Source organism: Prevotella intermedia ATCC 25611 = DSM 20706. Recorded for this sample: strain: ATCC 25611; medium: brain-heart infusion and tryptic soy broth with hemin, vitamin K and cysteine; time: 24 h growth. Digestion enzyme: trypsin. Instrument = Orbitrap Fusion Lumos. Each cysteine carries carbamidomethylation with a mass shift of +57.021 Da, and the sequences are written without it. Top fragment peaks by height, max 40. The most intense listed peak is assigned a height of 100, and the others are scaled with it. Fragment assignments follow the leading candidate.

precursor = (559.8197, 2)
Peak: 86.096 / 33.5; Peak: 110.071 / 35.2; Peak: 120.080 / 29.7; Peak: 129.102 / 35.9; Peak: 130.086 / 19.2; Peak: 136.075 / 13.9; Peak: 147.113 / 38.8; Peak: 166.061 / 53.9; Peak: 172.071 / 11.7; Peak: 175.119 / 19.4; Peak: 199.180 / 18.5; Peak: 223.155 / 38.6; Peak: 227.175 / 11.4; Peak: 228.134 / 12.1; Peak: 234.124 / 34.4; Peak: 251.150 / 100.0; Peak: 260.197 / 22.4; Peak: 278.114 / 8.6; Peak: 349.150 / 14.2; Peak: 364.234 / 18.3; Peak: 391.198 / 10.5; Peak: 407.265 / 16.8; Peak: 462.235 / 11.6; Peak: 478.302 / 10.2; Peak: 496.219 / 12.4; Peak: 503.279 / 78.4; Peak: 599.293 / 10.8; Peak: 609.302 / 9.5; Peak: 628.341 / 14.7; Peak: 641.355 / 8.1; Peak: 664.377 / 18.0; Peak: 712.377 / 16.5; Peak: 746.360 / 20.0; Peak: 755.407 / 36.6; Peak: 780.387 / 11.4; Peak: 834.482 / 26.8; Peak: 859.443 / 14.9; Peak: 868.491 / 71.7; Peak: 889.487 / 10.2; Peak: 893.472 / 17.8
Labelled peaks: y1 147.113, y2 260.197, y3 407.265, y4 478.302, y6 755.407, y7 868.491, y8++ 503.279, b2 251.150, b3 364.234, b6 712.377, b7 859.443, y1-H2O 129.102, y1-NH3 130.086, a2 223.155, internal-IN 228.134, internal-NY 278.114, internal-NYA 349.150, internal-INY 391.198, internal-INYA 462.235, internal-NYAF 496.219, Imm-L/I 86.096, Imm-H 110.071, Imm-F 120.080, Imm-Y 136.075
Sequence: IHINYAFLK 0.99
Elemental formula: C55H83N13O12
Error: -3.2 ppm
Matched intensity: 70%
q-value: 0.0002
Order taken from the database: N4-Y5